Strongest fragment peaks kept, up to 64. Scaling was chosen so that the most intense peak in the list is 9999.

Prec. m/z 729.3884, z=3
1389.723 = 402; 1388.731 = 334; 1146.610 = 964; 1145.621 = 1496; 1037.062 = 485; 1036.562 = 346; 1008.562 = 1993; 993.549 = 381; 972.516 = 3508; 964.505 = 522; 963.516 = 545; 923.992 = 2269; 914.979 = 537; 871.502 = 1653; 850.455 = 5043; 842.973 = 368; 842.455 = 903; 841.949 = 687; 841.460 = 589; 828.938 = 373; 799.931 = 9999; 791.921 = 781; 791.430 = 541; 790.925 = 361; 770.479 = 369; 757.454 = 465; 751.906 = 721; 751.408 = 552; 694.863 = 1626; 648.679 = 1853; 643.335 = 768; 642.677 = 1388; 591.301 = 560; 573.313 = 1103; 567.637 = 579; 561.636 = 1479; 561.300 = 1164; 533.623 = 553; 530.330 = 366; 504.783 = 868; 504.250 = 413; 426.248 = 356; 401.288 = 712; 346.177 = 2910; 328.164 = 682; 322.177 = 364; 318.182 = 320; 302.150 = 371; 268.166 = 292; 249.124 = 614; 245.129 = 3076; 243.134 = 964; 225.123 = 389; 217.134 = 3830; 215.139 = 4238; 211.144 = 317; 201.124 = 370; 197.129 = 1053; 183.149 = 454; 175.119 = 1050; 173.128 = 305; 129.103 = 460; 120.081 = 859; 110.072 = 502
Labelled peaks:
| m/z | ion |
|---|---|
| 175.119 | y1+ +R |
| 401.288 | y3+ +LL |
| 530.330 | y4+ +E |
| 757.454 | y6+ +NL |
| 871.502 | y7+ +N |
| 1008.562 | y8+ +H |
| 504.783 | y8++ |
| 1145.621 | y9+ +H |
| 573.313 | y9++ |
| 1388.731 | y11+ +GW |
| 694.863 | y11++ |
| 751.408 | y12++ +L |
| 799.931 | y13++ +P |
| 850.455 | y14++ +T |
| 923.992 | y15++ +F |
| 972.516 | y16++ +P |
| 648.679 | y16+++ |
| 243.134 | b2+ +EL |
| 790.925 | y13-H2O++ |
| 841.949 | y14-NH3++ |
| 914.979 | y15-H2O++ |
| 963.516 | y16-H2O++ |
| 225.123 | b2-H2O+ |
| 322.177 | b3-H2O+ |
| 215.139 | a2+ |
| 183.149 | internal-LP-CO |
| 211.144 | internal-LP |
| 217.134 | internal-PF-CO |
| 245.129 | internal-PF |
| 249.124 | internal-FT |
| 268.166 | internal-PLG |
| 328.164 | internal-PFT-H2O |
| 346.177 | internal-PFT |
| 591.301 | internal-PLGWH |
| 110.072 | H immonium |
| 120.081 | F immonium |
| 751.906 | y12++ isotope |
| 791.430 | y13-H2O++ isotope |
| 842.455 | y14-NH3++ isotope |
| 1389.723 | y11+ isotope |
Likeliest peptide: ELPFTPLGWHHNNLELLR
Assignment confidence: 99%
Not ruled out: none close
Modifications: none; Chemical formula: C102H152N28O26; Theoretical neutral mass: 2185.1433 Da; Precursor error: +0.1 ppm; Intensity explained: 80%; Cleavages seen: 13 of 17; Source protein: 1-phosphatidylinositol 3-phosphate 5-kinase (PIKFYVE, Q9Y2I7); Protein's organism: Homo sapiens; Residues whose order the peaks leave open: E1-L2, G8-W9, N13-L14

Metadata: Taxon: Homo sapiens. For digestion, trypsin was used. Fragmentation technique: HCD.